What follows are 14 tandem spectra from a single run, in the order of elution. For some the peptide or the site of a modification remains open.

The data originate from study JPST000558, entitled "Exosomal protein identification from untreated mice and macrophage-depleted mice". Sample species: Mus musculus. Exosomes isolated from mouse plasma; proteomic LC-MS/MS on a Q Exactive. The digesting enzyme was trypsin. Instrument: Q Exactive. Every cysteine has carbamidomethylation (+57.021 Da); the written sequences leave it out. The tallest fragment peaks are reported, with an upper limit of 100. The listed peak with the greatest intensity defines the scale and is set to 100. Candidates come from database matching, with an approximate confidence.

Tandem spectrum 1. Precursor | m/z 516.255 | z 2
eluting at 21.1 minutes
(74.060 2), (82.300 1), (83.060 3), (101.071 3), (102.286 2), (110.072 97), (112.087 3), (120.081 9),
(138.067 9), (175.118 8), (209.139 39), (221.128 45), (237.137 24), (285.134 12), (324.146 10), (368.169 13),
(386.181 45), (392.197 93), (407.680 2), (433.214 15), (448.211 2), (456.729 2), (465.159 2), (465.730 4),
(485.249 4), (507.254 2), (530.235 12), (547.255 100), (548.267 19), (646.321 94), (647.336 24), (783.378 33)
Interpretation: TFHVNSGNR
Reliability: firm
Monoisotopic mass: 1030.4944 Da | Protein match: Pregnancy zone protein (Pzp, Q61838) | Order not fixed by the main ion series: S6-N8
Peak annotations: 175.12 (y1); 433.21 (y4); 547.26 (y5); 646.32 (y6); 783.38 (y7); 392.20 (y7^2); 465.73 (y8^2); 386.18 (b3); 485.25 (b4); 530.24 (y5-NH3); 456.73 (y8-H2O^2); 368.17 (b3-H2O); 74.06 (a1); 221.13 (a2); 507.25 (precursor-H2O^2); 285.13 (int(FH)); 110.07 (imm(H)); 112.09 (imm(R-NH3)); 120.08 (imm(F))

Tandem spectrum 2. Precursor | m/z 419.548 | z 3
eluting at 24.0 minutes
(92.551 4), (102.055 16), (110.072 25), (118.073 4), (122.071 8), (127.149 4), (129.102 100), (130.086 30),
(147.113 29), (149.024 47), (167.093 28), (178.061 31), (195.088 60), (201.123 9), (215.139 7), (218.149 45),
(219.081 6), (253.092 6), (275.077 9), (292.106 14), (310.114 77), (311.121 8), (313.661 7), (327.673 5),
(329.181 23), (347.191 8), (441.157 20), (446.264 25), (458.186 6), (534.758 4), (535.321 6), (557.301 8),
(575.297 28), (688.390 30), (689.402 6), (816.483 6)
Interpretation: GHDMKIEVEAK
Reliability: firm
Monoisotopic mass: 1255.6231 Da | Protein match: Pregnancy zone protein (Pzp, Q61838) | Order not fixed by the main ion series: G1-H2
Peak annotations: 147.11 (y1); 218.15 (y2); 347.19 (y3); 446.26 (y4); 575.30 (y5); 688.39 (y6); 816.48 (y7); 195.09 (b2); 310.11 (b3); 441.16 (b4); 129.10 (y1-H2O); 130.09 (y1-NH3); 201.12 (y2-NH3); 329.18 (y3-H2O); 557.30 (y5-H2O); 292.11 (b3-H2O); 167.09 (a2); 253.09 (int(HD)); 102.06 (imm(E)); 110.07 (imm(H))

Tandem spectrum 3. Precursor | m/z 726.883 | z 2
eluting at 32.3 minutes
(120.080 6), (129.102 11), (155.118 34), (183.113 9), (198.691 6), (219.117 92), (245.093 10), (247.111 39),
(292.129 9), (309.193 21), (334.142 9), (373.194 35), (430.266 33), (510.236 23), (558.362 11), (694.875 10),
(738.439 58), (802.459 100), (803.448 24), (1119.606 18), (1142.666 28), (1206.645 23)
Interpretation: M[+15.9949]VSGFIPM[+15.9949]KPSVK
Reliability: good
Monoisotopic mass: 1451.7516 Da | Protein match: Pregnancy zone protein (Pzp, Q61838) | Order not fixed by the main ion series: M1-V2, G4-I6, P7-M8, P10-K13
Peak annotations: 430.27 (y4); 558.36 (y5); 802.46 (y7); 1119.61 (y10); 1206.65 (y11); 247.11 (b2); 334.14 (b3); 129.10 (y1-H2O); 183.11 (b2-CH4SO); 219.12 (a2); 245.09 (int(PM[+15.9949])); 292.13 (int(SGF)); 120.08 (imm(F))

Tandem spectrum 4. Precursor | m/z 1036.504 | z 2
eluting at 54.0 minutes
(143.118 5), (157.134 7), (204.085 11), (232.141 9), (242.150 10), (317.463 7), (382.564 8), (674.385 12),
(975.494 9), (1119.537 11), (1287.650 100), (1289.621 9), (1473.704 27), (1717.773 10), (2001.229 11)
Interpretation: ALGLDEGEPAGSWDLTVEGR
Reliability: good
Monoisotopic mass: 2070.9858 Da | Protein match: Carboxypeptidase N subunit 2 (Cpn2, Q9DBB9) | Order not fixed by the main ion series: A1-G3, D5-E6, G7-E8, P9-A10, G11-S12, W13-D14, L15-E18, G19-R20
Peak annotations: 232.14 (y2); 674.39 (y6); 975.49 (y8); 1119.54 (y10); 1287.65 (y12); 1473.70 (y14); 1717.77 (y16); 242.15 (b3); 157.13 (a2)

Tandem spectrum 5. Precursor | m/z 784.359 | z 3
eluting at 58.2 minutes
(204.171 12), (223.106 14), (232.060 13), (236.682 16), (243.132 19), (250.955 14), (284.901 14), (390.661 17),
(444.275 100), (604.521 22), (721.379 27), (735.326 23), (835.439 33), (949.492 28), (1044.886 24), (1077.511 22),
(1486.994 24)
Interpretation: LEWMGYISYDGSNNYNPSLK
Reliability: good
Monoisotopic mass: 2350.0576 Da | Order not fixed by the main ion series: L1-E2, W3-S12, Y15-N16, P17-K20
Peak annotations: 444.28 (y4); 721.38 (y6); 835.44 (y7); 949.49 (y8); 243.13 (b2)

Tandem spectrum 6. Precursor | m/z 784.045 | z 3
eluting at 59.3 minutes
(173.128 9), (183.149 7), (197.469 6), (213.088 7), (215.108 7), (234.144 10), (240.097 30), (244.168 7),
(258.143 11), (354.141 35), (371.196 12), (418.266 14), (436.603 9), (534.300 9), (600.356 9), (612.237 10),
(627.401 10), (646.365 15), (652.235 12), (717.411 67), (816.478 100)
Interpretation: [-17.0265]-QQNSNGGFSSTQDTVVALDALSK
Reliability: good
Monoisotopic mass: 2349.1084 Da | Order not fixed by the main ion series: Q1-Q2, S4-G6, G7-V15, L18-D19, A20-L21, S22-K23
Peak annotations: 234.14 (y2); 418.27 (y4); 646.37 (y6); 717.41 (y7); 816.48 (y8); 240.10 (b2); 354.14 (b3); 612.24 (b6); 258.14 (y5-H2O^2); 652.24 (b7-NH3)

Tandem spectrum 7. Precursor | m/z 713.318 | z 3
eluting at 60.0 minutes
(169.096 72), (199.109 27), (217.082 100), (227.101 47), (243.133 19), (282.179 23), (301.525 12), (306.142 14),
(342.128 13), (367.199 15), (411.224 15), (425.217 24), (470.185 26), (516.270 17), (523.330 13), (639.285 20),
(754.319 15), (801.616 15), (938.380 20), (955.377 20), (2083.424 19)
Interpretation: FTGFWDSNPEDQPTPAIES
Reliability: good
Monoisotopic mass: 2136.9276 Da | Protein match: Apolipoprotein C-III (Apoc3, P33622) | Order not fixed by the main ion series: F1-G3, F4-W5, S7-N8, P9-T14, P15-S19
Peak annotations: 516.27 (y5); 306.14 (b3); 639.29 (b5); 754.32 (b6); 955.38 (b8); 217.08 (y2-H2O); 938.38 (b8-NH3); 282.18 (int(PAI)); 342.13 (int(PED)); 470.19 (int(PEDQ))

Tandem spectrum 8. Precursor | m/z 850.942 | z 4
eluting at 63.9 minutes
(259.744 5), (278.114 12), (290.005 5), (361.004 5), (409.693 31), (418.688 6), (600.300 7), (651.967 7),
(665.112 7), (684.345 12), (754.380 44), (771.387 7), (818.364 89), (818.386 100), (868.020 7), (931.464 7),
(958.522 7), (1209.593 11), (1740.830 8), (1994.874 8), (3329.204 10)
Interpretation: AVDQSVLLLKPESELSPSWIYNLPGM[+15.9949]QQNK
Reliability: tentative
Peak annotations: 818.39 (y7); 409.69 (y7^2); 931.46 (y8); 754.38 (y12^2); 600.30 (b6); 278.11 (int(YN))

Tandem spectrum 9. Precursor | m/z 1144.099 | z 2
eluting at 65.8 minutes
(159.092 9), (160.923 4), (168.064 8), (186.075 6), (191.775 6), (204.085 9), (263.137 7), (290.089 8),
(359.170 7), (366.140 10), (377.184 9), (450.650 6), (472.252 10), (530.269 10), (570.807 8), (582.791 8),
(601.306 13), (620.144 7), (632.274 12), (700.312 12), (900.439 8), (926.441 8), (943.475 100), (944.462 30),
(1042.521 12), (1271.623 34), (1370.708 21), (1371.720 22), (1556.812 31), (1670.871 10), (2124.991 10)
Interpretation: QLSAFAIWVQTVPLTCNNPK
Reliability: good
Monoisotopic mass: 2286.1831 Da | Protein match: Murinoglobulin-1 (Mug1, P28665) | Order not fixed by the main ion series: Q1-I7, Q10-T11, P13-T15, N17-K20
Peak annotations: 472.25 (y4); 632.27 (y5); 943.48 (y8); 1042.52 (y9); 1271.62 (y11); 1370.71 (y12); 1556.81 (y13); 926.44 (y8-NH3); 530.27 (b5-NH3); 601.31 (b6-NH3); 377.18 (int(SAFA)); 700.31 (int(PLTCNN)); 159.09 (imm(W)); 1371.72 (y12 M+1)

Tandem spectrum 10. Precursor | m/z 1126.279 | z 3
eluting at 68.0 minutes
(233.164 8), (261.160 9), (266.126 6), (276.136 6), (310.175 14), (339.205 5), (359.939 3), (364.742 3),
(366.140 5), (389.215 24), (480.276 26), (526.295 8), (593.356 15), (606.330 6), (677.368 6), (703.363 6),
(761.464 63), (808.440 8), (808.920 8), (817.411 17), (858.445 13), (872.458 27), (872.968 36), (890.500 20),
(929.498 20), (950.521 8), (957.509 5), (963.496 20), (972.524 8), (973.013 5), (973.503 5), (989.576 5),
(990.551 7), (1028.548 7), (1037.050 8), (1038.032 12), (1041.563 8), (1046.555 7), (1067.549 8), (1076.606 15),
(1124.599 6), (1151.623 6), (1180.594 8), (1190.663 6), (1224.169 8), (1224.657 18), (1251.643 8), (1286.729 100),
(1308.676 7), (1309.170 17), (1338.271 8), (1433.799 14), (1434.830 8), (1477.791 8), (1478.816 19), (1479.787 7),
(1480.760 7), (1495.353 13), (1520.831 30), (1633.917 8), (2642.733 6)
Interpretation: IFQWQNIHLAGGLHQLSFPLSVEPALGIYK
Reliability: firm
Monoisotopic mass: 3375.8132 Da | Order not fixed by the main ion series: I1-F2, W4-Q5, L9-A10, G12-L13, P19-L20, P24-A25, Y29-K30
Peak annotations: 310.18 (y2); 480.28 (y4); 593.36 (y5); 761.46 (y7); 890.50 (y8); 989.58 (y9); 1076.61 (y10); 1286.73 (y12); 1433.80 (y13); 1520.83 (y14); 1633.92 (y15); 1224.17 (y23^2); 261.16 (b2); 389.22 (b3); 703.36 (b5); 817.41 (b6); 1067.55 (b8); 1251.64 (b10); 1308.68 (b11); 1478.82 (b13); 808.44 (b14^2); 872.46 (b15^2); 972.52 (b17^2); 1477.79 (b27^2); 872.97 (y16-NH3^2); 963.50 (b17-H2O^2); 1037.05 (b18-H2O^2); 233.16 (a2); 266.13 (int(HQ)); 276.14 (int(FQ)); 339.21 (int(PALG))

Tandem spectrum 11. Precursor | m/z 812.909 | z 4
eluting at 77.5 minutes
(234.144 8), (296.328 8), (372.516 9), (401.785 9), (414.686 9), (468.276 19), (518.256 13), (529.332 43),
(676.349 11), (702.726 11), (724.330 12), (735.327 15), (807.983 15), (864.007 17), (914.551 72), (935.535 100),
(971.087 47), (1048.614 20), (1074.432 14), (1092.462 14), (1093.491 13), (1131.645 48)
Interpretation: GGVDDEM[+15.9949]TLSAYITMALLESSLPATHPVVSK
Reliability: tentative
Peak annotations: 234.14 (y2); 529.33 (y5); 935.54 (y9); 468.28 (y9^2); 1048.61 (y10); 1092.46 (b11); 1074.43 (b11-H2O)

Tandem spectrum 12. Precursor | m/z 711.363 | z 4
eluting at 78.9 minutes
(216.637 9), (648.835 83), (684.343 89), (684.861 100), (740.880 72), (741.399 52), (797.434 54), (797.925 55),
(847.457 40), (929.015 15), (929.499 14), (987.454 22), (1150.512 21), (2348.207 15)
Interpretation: APSAEVEMTAYVLLAYLTSESSRPTR
Reliability: tentative
Peak annotations: 648.84 (y11^2); 684.34 (y12^2); 740.88 (y13^2); 797.43 (y14^2); 987.45 (b10); 1150.51 (b11)

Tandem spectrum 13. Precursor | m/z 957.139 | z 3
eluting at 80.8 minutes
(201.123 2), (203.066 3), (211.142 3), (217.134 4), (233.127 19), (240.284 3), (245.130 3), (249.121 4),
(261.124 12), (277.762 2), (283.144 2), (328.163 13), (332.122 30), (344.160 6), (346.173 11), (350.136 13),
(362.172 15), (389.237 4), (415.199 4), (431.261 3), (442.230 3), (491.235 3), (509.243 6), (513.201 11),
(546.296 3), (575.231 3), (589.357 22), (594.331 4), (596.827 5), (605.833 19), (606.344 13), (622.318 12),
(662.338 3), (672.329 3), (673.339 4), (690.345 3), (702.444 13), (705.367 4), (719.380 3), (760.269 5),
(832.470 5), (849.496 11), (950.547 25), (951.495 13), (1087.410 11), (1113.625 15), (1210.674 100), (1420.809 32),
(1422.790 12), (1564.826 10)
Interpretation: DSFYCSPFTISGSPLPYTFITVEIK
Reliability: firm
Monoisotopic mass: 2868.3932 Da | Order not fixed by the main ion series: D1-S2, C5-S6, P7-S13, P14-L15, T21-V22, E23-K25
Peak annotations: 389.24 (y3); 589.36 (y5); 702.44 (y6); 849.50 (y7); 950.55 (y8); 1113.63 (y9); 1210.67 (y10); 605.83 (y10^2); 1420.81 (y12); 203.07 (b2); 350.14 (b3); 513.20 (b4); 760.27 (b6); 832.47 (y7-NH3); 596.83 (y10-H2O^2); 332.12 (b3-H2O); 1087.41 (b9-H2O); 201.12 (int(IS)); 217.13 (int(PF-CO)); 233.13 (int(PY-CO)); 245.13 (int(PF)); 261.12 (int(PY)); 344.16 (int(PYT-H2O)); 362.17 (int(PYT)); 509.24 (int(PYTF)); 546.30 (int(PFTIS)); 719.38 (int(PLPYTF))

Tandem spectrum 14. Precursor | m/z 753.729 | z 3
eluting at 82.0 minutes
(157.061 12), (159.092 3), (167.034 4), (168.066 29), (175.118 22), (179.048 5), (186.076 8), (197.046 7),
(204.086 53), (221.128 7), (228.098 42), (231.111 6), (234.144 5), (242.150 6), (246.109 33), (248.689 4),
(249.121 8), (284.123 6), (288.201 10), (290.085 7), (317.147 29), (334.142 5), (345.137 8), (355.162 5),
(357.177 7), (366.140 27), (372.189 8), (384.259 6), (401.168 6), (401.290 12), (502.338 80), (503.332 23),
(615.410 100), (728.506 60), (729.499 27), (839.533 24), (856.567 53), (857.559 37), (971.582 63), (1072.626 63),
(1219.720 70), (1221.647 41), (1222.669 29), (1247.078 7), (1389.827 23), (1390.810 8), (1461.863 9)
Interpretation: SSAAMSTYAGIFTDQLLTLLR
Reliability: firm
Monoisotopic mass: 2258.1617 Da | Protein match: Apolipoprotein C-II (Apoc2, Q05020) | Order not fixed by the main ion series: S1-A3, M5-A9, G10-I11
Peak annotations: 175.12 (y1); 288.20 (y2); 401.29 (y3); 502.34 (y4); 615.41 (y5); 728.51 (y6); 856.57 (y7); 971.58 (y8); 1072.63 (y9); 1219.72 (y10); 1389.83 (y12); 246.11 (b3); 317.15 (b4); 384.26 (y3-NH3); 839.53 (y7-NH3); 157.06 (b2-H2O); 228.10 (b3-H2O); 242.15 (int(QL)); 357.18 (int(DQL))